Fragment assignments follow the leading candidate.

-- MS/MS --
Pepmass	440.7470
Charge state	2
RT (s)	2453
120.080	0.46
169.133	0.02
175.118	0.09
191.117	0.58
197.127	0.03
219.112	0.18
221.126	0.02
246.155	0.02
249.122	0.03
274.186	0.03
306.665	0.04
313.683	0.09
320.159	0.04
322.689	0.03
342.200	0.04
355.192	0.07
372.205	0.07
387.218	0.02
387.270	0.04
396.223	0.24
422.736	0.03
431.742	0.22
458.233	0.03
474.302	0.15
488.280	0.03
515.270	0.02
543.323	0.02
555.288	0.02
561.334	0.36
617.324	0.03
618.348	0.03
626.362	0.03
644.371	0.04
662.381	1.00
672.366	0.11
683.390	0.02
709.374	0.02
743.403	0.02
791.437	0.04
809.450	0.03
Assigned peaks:
y1 175.118
y2 274.186
y3 387.270
y4 474.302
y5 561.334
y6 662.381
y7 809.450
b2 219.112
b3 320.159
y5-H2O 543.323
y6-H2O 644.371
y6-H2O++ 322.689
y7-H2O 791.437
y7-H2O++ 396.223
a2 191.117
precursor-H2O++ 431.742
FT-CO internal 221.126
FT internal 249.122
immonium F 120.080
Assignment: AFTSSLVR
Reliability: almost certain
Mods: none
Error: -2.2 ppm
Matched intensity: 82%
Neutral mass: 879.479 Da
Order taken from the database: none

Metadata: The study's record names Yarrowia lipolytica and Rhodotorula toruloides. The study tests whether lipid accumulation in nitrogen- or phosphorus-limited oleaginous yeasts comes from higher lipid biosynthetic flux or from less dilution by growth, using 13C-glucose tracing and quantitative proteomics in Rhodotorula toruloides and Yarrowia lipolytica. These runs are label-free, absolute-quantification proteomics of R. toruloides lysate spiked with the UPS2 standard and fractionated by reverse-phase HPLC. The sample: strain: IFO0880; material: cells; method: label-free data-dependent acquisition, Orbitrap Fusion Lumos. Digestion protease: trypsin. Fragmentation technique: HCD.